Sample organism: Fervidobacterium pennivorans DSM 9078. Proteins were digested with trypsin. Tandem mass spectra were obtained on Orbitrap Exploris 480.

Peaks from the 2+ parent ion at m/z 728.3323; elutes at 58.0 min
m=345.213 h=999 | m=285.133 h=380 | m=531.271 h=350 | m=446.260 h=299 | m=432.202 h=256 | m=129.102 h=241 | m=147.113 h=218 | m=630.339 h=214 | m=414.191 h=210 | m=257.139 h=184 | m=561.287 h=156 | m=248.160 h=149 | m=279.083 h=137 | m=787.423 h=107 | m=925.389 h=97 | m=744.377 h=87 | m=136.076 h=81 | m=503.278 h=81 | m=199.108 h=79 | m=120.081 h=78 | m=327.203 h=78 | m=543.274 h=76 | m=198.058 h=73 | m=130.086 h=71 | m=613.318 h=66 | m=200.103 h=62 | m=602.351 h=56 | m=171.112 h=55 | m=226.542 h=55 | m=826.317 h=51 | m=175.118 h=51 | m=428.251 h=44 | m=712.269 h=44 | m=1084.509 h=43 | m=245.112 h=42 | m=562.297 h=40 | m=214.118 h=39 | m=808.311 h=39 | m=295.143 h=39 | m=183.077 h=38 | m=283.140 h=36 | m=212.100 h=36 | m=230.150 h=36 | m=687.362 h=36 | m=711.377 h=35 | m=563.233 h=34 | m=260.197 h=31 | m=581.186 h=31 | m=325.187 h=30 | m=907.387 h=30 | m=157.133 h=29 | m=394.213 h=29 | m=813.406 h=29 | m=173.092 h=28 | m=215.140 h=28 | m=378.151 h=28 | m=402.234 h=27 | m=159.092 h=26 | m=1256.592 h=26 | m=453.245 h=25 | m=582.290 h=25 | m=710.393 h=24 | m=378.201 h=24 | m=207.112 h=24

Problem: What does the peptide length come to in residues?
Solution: 13 residues in total.

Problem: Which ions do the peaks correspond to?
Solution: 147.11: y1; 248.16: y2; 345.21: y3; 446.26: y4; 561.29: y5; 826.32: y8; 925.39: y9; 285.13: b2; 432.20: b3; 531.27: b4; 630.34: b5; 687.36: b6; 744.38: b7; 129.10: y1-H2O; 130.09: y1-NH3; 230.15: y2-H2O; 327.20: y3-H2O; 428.25: y4-H2O; 543.27: y5-H2O; 808.31: y8-H2O; 907.39: y9-H2O; 414.19: b3-H2O; 257.14: a2; 503.28: a4; 171.11: internal-TP-CO; 199.11: internal-TP; 214.12: internal-VGG; 295.14: internal-FF; 394.21: internal-FFV; 120.08: Imm-F

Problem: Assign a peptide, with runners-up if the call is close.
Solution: HFFVVGGC(+47.98)DTPTK
Certainty: 0.90

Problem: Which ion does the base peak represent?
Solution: The ion y3 gives the peak at m/z 345.213; it corresponds to the last 3 residues (PTK), charge 1+.

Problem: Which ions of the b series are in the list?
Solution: b2, b3, b4, b5, b6 and b7.